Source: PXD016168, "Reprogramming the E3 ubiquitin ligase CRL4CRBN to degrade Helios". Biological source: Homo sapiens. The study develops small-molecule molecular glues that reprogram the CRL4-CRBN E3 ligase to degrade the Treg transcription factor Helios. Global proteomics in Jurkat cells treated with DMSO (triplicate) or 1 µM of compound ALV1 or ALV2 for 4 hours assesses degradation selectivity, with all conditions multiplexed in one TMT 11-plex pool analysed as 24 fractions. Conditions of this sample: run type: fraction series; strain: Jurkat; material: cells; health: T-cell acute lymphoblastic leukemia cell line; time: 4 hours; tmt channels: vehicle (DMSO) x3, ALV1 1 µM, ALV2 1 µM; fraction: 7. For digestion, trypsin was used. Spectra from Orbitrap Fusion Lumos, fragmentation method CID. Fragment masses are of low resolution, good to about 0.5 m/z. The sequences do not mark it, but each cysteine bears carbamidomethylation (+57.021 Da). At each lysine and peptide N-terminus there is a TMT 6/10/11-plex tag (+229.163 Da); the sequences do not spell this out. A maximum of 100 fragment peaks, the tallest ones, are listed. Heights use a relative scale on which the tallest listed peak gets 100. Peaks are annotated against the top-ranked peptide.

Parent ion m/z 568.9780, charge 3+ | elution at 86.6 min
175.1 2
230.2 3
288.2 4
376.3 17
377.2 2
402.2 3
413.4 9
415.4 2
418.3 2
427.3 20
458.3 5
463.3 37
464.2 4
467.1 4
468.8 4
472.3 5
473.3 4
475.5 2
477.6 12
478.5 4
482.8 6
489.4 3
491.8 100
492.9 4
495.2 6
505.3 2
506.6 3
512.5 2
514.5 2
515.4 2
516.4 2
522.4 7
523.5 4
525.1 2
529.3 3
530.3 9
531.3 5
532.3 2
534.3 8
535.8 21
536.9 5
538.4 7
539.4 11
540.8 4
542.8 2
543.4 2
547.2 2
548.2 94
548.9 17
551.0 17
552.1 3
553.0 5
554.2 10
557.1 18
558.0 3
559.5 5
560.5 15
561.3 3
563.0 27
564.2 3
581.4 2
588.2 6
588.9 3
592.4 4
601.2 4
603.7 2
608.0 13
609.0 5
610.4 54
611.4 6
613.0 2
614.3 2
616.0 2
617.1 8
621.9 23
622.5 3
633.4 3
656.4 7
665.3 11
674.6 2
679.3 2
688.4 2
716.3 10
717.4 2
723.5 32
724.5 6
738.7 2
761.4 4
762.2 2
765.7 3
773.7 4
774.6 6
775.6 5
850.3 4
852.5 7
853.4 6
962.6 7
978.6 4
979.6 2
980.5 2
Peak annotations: [(376.3, "y1 +K"), (463.3, "y2 +S"), (610.4, "y3 +F"), (723.5, "y4 +L"), (852.5, "y5 +E"), (472.3, "b2 +LE"), (716.3, "b4 +EN[Deamidated]"), (491.8, "b6(2+) +HE"), (548.2, "b7(2+) +L"), (621.9, "b8(2+) +F"), (665.3, "b9(2+) +S"), (539.4, "b7-H2O(2+)"), (563.0, "p-H2O(3+)"), (377.2, "y1 isotope"), (464.2, "y2 isotope"), (611.4, "y3 isotope"), (717.4, "b4 isotope"), (724.5, "y4 isotope")]
Ranking:
  LEEN[Deamidated]HELFSK, probability 0.98
Modifications: deamidation on N4 | Error: -0.8 ppm | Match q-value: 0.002 | Protein's organism: Homo sapiens